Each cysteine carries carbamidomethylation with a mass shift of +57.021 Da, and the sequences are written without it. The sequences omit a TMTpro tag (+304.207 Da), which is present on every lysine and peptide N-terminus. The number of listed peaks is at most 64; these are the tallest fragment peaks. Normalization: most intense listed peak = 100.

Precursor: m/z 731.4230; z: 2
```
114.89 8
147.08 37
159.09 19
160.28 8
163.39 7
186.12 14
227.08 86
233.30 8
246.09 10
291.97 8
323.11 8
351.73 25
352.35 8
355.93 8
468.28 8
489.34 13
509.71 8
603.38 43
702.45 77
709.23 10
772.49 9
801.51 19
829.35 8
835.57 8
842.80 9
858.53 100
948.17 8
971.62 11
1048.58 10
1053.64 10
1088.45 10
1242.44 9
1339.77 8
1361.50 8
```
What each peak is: 147.08 (y1), 246.09 (internal-MN), 489.34 (b2), 603.38 (b3), 702.45 (b4), 801.51 (b5), 858.53 (b6), 971.62 (b7)
Assignment: ALNVVGLMNVQ, 0.99
Mods: only the fixed ones
Chemical formula: C58[13C]7H113N15[15N]2O18S
Calculated mass: 1460.8346 Da
Mass error: -2.1 ppm
Share of listed intensity explained: 48%
Precursor neutral mass: 1460.831 Da
Order not shown by the fragments: A1-L2, M8-V10

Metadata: Digestion of the proteins employed trypsin. For these measurements the instrument was Orbitrap Exploris 480. Where isotope peaks gave a fragment's charge, it was converted to its singly charged m/z.